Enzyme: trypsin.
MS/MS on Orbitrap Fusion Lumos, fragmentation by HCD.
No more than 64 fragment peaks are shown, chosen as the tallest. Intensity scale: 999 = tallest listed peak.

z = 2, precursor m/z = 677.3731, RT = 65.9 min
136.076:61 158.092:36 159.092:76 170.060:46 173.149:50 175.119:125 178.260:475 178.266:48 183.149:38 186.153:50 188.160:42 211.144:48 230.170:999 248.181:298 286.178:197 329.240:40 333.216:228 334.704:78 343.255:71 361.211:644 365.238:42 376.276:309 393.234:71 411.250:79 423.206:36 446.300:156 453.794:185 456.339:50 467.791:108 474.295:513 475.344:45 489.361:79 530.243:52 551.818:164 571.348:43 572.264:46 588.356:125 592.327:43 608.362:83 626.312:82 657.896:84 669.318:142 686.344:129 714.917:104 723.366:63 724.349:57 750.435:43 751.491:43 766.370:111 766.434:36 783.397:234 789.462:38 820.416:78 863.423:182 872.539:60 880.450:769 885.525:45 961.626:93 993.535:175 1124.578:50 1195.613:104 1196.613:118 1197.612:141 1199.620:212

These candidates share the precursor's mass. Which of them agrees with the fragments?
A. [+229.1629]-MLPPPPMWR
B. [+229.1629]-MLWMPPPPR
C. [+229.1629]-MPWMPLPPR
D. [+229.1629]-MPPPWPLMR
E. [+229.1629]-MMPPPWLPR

[+229.1629]-MLPPPPMWR, labeled A. The b and y ions that match come to 7 for A, 5 for B, 3 for C, 3 for D and 5 for E.

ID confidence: 99%
Peak assignments: 158.092 is y1-NH3; 159.092 is immonium W; 175.119 is y1; 230.170 is whole tag; 333.216 is a1; 361.211 is b1; 423.206 is internal-PPPM; 446.300 is a2; 474.295 is b2; 571.348 is b3; 572.264 is y4-NH3; 669.318 is y5-NH3; 686.344 is y5; 766.370 is y6-NH3; 783.397 is y6; 863.423 is y7-NH3; 880.450 is y7